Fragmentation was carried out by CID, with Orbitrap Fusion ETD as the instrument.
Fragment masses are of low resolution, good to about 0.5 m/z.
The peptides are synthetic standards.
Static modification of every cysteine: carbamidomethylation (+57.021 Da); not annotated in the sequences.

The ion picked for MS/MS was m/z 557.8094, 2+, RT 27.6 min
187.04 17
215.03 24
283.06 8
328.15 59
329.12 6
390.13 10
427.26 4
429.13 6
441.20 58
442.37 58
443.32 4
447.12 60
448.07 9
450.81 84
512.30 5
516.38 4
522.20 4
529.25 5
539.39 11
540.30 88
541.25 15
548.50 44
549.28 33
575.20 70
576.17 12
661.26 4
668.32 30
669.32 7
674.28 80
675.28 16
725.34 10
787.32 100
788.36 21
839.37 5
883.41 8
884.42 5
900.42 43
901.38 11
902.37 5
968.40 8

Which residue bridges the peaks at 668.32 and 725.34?
The separation is 57.02, consistent with glycine (G) at residue mass 57.02.

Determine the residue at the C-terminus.
K = lysine.

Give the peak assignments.
187.04,a2
215.03,b2
328.15,b3
390.13,y3
429.13,y4-H2O
441.20,b4
447.12,y4
448.07,y4 iso1
450.81,y8^2
512.30,a5
522.20,b5-H2O
540.30,b5
541.25,b5 iso1
548.50,precursor-H2O^2
575.20,y5
576.17,y5 iso1
668.32,b6
669.32,b6 iso1
674.28,y6
675.28,y6 iso1
725.34,b7
787.32,y7
788.36,y7 iso1
839.37,b8
883.41,y8-NH3
884.42,y8-NH3 iso1
900.42,y8
901.38,y8 iso1
968.40,b9

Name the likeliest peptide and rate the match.
DVILVQGNEK [0.99]

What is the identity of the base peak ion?
m/z: 787.32 | Ion: y7 | Description: the last 7 residues (LVQGNEK), charge 1+